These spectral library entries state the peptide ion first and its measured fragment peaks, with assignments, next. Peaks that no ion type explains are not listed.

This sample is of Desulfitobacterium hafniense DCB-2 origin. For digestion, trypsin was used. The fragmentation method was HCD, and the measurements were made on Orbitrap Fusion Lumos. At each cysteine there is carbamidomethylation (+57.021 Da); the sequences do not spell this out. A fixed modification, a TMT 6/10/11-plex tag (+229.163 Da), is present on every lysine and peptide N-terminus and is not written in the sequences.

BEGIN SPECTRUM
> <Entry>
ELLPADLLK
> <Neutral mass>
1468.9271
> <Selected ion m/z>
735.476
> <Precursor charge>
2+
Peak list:
472.302 : 100.0 b2
885.569 : 96.7 y6
359.216 : 77.4 b1
585.387 : 72.3 b3
230.172 : 45.6 tag ion
602.450 : 40.2 y3
376.279 : 37.4 y1
868.506 : 34.0 b6
444.306 : 24.8 a2
331.221 : 21.8 a1
489.365 : 18.9 y2
557.392 : 18.4 a3
284.127 : 18.0 internal-PAD
998.655 : 15.1 y7
397.212 : 13.0 internal-LPAD
717.478 : 12.3 y4
981.591 : 9.4 b7
1111.739 : 9.2 y8
788.516 : 8.3 y5
1094.677 : 5.8 b8
510.297 : 5.4 internal-PADLL
753.478 : 4.4 b5
867.559 : 3.6 y6-H2O
682.441 : 2.9 b4
END SPECTRUM
Confidence in the match: secure, 99%

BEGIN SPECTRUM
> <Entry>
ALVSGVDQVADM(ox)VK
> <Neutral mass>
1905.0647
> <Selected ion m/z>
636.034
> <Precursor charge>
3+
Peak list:
657.420 : 100.0 b5
376.280 : 72.5 y1
871.518 : 52.4 b7
744.453 : 51.3 y5-CH4SO
513.365 : 50.1 b3
756.489 : 43.2 b6
475.349 : 40.8 y2
414.296 : 39.8 b2
673.415 : 34.4 y4-CH4SO
999.577 : 32.4 b8
558.387 : 31.3 y3-CH4SO
600.398 : 30.8 b4
230.172 : 24.6 tag ion
244.095 : 21.8 internal-DQ
808.452 : 19.5 y5
301.210 : 19.0 b1
737.414 : 14.9 y4
728.494 : 13.3 a6
639.409 : 12.2 b5-H2O
622.386 : 10.7 y3
359.160 : 9.8 internal-SGVD
971.582 : 8.3 a8
263.072 : 7.9 internal-DM(ox)
273.215 : 7.4 a1
272.127 : 6.7 internal-GVD
843.523 : 6.7 a7
582.388 : 6.2 b4-H2O
386.301 : 6.0 a2
485.370 : 5.9 a3
334.110 : 5.5 internal-ADM(ox)
101.072 : 5.5 imm. Q
215.105 : 4.9 internal-VD
END SPECTRUM
Confidence in the match: secure, 99%

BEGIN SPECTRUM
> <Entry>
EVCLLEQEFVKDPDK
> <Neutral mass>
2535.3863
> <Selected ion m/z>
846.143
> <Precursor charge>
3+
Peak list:
588.361 : 100.0 y3
230.172 : 67.8 tag ion
376.279 : 52.5 y1
618.317 : 40.6 b3
731.402 : 40.3 b4
359.216 : 38.4 b1
844.487 : 30.8 b5
973.531 : 26.9 b6
975.034 : 20.9 b12^2
458.285 : 19.8 b2
1230.633 : 16.0 b8
331.221 : 15.6 a1
1101.590 : 12.9 b7
473.296 : 10.3 y2-H2O
590.322 : 10.0 a3
430.290 : 9.2 a2
1377.704 : 8.2 b9
719.435 : 7.4 internal-FVKD
903.520 : 7.3 y11^2
1060.649 : 6.9 y5
653.898 : 5.7 y7^2
1476.774 : 5.7 b10
572.366 : 5.5 internal-VKD
258.110 : 5.0 internal-EQ
685.378 : 5.0 y4-H2O
246.129 : 4.9 internal-CL-CO
274.124 : 4.8 internal-CL
260.108 : 4.7 internal-VC
491.307 : 4.7 y2
816.492 : 4.6 a5
END SPECTRUM
Confidence in the match: secure, 99%

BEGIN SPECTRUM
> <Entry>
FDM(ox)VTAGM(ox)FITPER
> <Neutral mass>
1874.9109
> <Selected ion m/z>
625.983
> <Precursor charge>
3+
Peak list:
492.270 : 100.0 b2
639.306 : 83.6 b3
502.266 : 67.7 y4
762.420 : 57.2 y6
615.351 : 54.1 y5
401.218 : 50.7 y3
903.483 : 47.2 b7-CH4SO
902.480 : 43.1 y8-CH4SO
175.120 : 41.0 y1
973.517 : 37.7 y9-CH4SO
967.483 : 37.5 b7
384.191 : 33.6 y3-NH3
575.308 : 28.9 b3-CH4SO
120.082 : 28.3 imm. F
738.375 : 27.7 b4
230.172 : 18.5 tag ion
846.462 : 16.8 b6-CH4SO
674.376 : 15.4 b4-CH4SO
710.380 : 14.9 a4
839.424 : 14.8 b5
845.458 : 14.8 y7-CH4SO
821.413 : 14.5 b5-H2O
377.242 : 14.0 b1
1074.566 : 13.7 y10-CH4SO
485.240 : 12.6 y4-NH3
775.425 : 12.2 b5-CH4SO
910.461 : 11.9 b6
205.066 : 11.3 internal-GM(ox)
END SPECTRUM
Confidence in the match: secure, 99%